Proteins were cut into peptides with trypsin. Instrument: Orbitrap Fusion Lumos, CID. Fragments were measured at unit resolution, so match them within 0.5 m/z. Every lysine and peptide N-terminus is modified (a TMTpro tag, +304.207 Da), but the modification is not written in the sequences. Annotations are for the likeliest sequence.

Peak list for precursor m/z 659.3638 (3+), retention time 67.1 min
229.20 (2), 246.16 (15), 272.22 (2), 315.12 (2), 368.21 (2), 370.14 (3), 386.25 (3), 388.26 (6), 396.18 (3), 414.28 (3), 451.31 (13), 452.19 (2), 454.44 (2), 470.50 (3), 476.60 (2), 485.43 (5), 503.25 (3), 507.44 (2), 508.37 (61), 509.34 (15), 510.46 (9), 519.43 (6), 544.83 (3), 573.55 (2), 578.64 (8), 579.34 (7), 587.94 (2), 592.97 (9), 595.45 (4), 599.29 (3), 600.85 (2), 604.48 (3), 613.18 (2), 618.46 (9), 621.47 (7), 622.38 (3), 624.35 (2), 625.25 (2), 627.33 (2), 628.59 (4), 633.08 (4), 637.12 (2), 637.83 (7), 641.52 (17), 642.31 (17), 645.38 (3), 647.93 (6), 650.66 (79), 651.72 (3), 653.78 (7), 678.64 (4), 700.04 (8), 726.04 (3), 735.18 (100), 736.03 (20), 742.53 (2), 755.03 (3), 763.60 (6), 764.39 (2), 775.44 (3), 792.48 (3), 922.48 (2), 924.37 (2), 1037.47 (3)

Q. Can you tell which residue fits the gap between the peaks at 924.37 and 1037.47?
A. The difference is 113.10, which corresponds to leucine or isoleucine (L/I), residue mass 113.08.

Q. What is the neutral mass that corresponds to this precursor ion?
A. Computed: 1975.070 Da. Method: (m/z − 1.00728) × 3.

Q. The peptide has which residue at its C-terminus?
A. Lysine, symbol K.

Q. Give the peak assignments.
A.
  451.31 y1
  508.37 y2
  792.48 y5
  470.50 y6++
  641.52 y9++
  924.37 b5
  1037.47 b6
  592.97 b7++
  735.18 b10++
  452.19 y1 isotope
  509.34 y2 isotope

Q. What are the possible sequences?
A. DQM[+15.9949]QTLFGNIGK (confidence 0.99)

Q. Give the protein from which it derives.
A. Splicing factor SRp54 (Srp54, O61646), residues 22 to 33.

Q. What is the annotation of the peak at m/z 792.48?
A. The signal at m/z 792.48 corresponds to y5, namely the last 5 residues (GNIGK), charge 1+.

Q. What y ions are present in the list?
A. y1, y2, y5, y6 and y9.

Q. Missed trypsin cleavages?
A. None present.